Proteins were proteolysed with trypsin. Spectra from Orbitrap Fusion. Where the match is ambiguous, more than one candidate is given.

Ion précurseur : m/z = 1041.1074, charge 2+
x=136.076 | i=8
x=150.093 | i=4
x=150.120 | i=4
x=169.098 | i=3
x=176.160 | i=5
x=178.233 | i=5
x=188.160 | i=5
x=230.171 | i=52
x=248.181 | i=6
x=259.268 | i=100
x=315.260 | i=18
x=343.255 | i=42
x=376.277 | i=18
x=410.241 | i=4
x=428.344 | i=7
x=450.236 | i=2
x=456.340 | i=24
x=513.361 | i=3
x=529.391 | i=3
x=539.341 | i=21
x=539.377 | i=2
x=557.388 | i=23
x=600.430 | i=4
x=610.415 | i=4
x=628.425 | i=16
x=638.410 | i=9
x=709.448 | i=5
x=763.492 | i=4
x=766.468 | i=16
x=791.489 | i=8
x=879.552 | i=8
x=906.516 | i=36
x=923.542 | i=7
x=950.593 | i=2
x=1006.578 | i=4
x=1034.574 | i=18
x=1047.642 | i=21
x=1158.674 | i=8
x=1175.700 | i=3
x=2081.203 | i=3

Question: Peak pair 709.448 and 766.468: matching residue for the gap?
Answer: Delta = 57.020; match: glycine (G) (residue mass 57.021).

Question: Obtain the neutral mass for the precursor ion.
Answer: Applying (m/z − 1.00728) × 2 yields 2080.200 Da.

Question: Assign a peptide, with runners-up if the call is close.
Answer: [TMT6plex]-LITAYDQPALGAVYK[TMT6plex] [99%]

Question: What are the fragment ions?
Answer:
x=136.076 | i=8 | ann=imm Y
x=150.093 | i=4 | ann=none
x=150.120 | i=4 | ann=none
x=169.098 | i=3 | ann=internal-PA
x=176.160 | i=5 | ann=none
x=178.233 | i=5 | ann=none
x=188.160 | i=5 | ann=none
x=230.171 | i=52 | ann=tag ion
x=248.181 | i=6 | ann=none
x=259.268 | i=100 | ann=none
x=315.260 | i=18 | ann=a1
x=343.255 | i=42 | ann=b1
x=376.277 | i=18 | ann=y1
x=410.241 | i=4 | ann=internal-QPAL
x=428.344 | i=7 | ann=a2
x=450.236 | i=2 | ann=none
x=456.340 | i=24 | ann=b2
x=513.361 | i=3 | ann=none
x=529.391 | i=3 | ann=a3
x=539.341 | i=21 | ann=y2
x=539.377 | i=2 | ann=b3-H2O
x=557.388 | i=23 | ann=b3
x=600.430 | i=4 | ann=a4
x=610.415 | i=4 | ann=b4-H2O
x=628.425 | i=16 | ann=b4
x=638.410 | i=9 | ann=y3
x=709.448 | i=5 | ann=y4
x=763.492 | i=4 | ann=a5
x=766.468 | i=16 | ann=y5
x=791.489 | i=8 | ann=b5
x=879.552 | i=8 | ann=y6
x=906.516 | i=36 | ann=b6
x=923.542 | i=7 | ann=none
x=950.593 | i=2 | ann=y7
x=1006.578 | i=4 | ann=a7
x=1034.574 | i=18 | ann=b7
x=1047.642 | i=21 | ann=y8
x=1158.674 | i=8 | ann=y9-NH3
x=1175.700 | i=3 | ann=y9
x=2081.203 | i=3 | ann=prec

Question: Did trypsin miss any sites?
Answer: No, none.